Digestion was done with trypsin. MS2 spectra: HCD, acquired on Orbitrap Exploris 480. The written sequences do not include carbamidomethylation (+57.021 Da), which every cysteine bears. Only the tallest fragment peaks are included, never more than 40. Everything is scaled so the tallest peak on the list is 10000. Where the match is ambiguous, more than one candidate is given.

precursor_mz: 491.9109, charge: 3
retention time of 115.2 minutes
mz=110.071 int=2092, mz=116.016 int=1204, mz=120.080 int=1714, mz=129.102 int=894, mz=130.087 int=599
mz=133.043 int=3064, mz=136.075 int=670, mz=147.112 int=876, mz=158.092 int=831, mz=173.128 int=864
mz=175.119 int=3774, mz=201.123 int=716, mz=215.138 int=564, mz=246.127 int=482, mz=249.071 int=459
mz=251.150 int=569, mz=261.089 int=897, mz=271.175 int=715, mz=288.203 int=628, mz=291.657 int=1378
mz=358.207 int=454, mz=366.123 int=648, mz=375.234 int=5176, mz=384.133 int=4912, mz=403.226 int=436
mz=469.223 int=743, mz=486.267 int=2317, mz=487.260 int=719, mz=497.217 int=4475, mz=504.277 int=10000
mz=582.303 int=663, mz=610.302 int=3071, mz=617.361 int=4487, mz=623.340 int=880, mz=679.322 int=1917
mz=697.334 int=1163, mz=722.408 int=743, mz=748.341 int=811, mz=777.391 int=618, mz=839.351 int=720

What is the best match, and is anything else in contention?
DMHLLSCLESLR (confidence 99%)

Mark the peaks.
- immonium H, 110.071
- immonium C(cam), 133.043
- y1-NH3, 158.092
- int LS-CO, 173.128
- y1, 175.119
- int LS, 201.123
- int HL, 251.150
- y2-NH3, 271.175
- y2, 288.203
- y3-NH3, 358.207
- b3-H2O, 366.123
- y3, 375.234
- b3, 384.133
- a4, 469.223
- y4-H2O, 486.267
- b4, 497.217
- y4, 504.277
- a5, 582.303
- b5, 610.302
- y5, 617.361
- b6-H2O, 679.322
- b6, 697.334
- y6, 777.391
- b7-H2O, 839.351

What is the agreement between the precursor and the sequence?
The error is -0.5 ppm, given a calculated m/z of 491.9111.

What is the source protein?
Protein diaphanous homolog 1 (Diaph1, O08808), residues 149 to 160.

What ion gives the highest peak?
At m/z 504.277: y4, corresponding to the last 4 residues (ESLR), charge 1+.

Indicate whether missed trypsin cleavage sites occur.
It has none.